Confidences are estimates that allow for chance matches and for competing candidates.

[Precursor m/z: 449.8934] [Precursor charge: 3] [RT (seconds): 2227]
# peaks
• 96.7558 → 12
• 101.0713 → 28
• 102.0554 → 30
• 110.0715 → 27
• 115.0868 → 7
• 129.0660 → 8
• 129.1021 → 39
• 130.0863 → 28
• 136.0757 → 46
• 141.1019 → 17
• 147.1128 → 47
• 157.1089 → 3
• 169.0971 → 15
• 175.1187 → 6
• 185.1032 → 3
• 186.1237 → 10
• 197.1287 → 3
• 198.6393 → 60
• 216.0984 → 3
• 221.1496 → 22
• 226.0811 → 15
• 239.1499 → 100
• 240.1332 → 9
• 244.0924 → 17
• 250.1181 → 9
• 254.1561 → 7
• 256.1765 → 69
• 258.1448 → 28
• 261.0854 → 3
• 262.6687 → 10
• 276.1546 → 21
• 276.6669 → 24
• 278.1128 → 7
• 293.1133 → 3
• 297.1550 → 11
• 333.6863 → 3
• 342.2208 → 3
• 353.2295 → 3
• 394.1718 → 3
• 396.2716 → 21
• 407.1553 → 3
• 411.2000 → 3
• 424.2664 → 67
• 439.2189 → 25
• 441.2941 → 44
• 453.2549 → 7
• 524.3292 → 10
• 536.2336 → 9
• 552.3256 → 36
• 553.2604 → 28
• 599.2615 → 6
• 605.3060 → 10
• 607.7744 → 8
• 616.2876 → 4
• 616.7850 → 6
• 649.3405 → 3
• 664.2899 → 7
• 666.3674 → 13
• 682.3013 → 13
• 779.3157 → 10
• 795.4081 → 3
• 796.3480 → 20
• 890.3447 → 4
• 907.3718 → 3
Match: VRPAQNENYEK, secure
Modifications: none
Mass error: +0.4 ppm
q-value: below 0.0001
Measured neutral mass: 1346.658 Da
Order taken from the database: V1-R2
What each peak is: 147.1128 is y1; 276.1546 is y2; 439.2189 is y3; 553.2604 is y4; 682.3013 is y5; 796.3480 is y6; 256.1765 is b2; 353.2295 is b3; 424.2664 is b4; 552.3256 is b5; 276.6669 is b5++; 666.3674 is b6; 333.6863 is b6++; 795.4081 is b7; 129.1021 is y1-H2O; 130.0863 is y1-NH3; 258.1448 is y2-H2O; 536.2336 is y4-NH3; 664.2899 is y5-H2O; 779.3157 is y6-NH3; 907.3718 is y7-NH3; 616.2876 is y10-NH3++; 239.1499 is b2-NH3; 649.3405 is b6-NH3; 396.2716 is a4; 524.3292 is a5; 141.1019 is int. PA-CO; 169.0971 is int. PA; 216.0984 is int. NE-CO; 226.0811 is int. NE-H2O; 244.0924 is int. NE; 250.1181 is int. NY-CO; 278.1128 is int. NY; 293.1133 is int. YE; 297.1550 is int. PAQ; 407.1553 is int. ENY; 411.2000 is int. PAQN; 453.2549 is int. RPAQ; 101.0713 is imm Q; 102.0554 is imm E; 136.0757 is imm Y; 616.7850 is y10-NH3++ isotope

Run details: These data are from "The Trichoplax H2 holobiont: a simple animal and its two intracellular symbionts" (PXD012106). The sample is from Trichoplax sp. H2. Sample conditions: material: whole animals. Proteins were cut into peptides with trypsin. Setup: Q Exactive, HCD.